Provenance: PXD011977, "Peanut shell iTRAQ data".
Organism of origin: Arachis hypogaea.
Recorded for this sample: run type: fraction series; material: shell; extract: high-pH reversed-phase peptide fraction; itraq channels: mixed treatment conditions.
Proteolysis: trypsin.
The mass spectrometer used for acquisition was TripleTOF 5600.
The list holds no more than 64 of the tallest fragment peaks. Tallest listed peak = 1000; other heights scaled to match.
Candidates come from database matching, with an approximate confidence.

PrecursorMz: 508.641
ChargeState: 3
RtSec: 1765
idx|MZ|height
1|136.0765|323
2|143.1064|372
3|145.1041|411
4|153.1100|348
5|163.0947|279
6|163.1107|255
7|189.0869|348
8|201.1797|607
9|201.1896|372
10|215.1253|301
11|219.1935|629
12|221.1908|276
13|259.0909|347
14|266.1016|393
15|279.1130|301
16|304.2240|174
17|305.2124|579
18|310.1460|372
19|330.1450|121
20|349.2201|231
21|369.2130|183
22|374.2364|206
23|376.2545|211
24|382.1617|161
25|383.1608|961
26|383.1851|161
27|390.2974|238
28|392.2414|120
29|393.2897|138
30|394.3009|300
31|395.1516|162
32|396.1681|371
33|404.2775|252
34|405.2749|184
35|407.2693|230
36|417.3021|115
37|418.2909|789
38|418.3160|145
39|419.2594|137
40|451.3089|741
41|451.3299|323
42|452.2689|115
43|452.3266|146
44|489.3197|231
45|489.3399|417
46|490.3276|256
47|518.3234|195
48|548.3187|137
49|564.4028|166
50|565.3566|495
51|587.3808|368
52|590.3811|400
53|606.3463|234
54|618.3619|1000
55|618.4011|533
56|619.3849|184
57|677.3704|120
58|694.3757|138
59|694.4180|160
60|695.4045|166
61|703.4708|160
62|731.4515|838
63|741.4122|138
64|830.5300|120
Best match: (itraq8)-IAELVENK(itraq8)
How sure: very high
Close rivals: nothing close
Mods: an iTRAQ 8-plex tag on the N-terminus and an iTRAQ 8-plex tag on K8
Chemical formula: C54[13C]14H118N16[15N]2O20
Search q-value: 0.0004
Neutral mass: 1522.901 Da
Order taken from the database: none
Fragment matches:
305.21 → intact tag
390.30 → a1
418.29 → b1
451.31 → y1
489.34 → b2
518.32 → y6++
548.32 → y2-NH3
565.36 → y2
590.38 → a3
618.36 → b3
677.37 → y3-NH3
694.42 → y3
731.45 → b4
830.53 → b5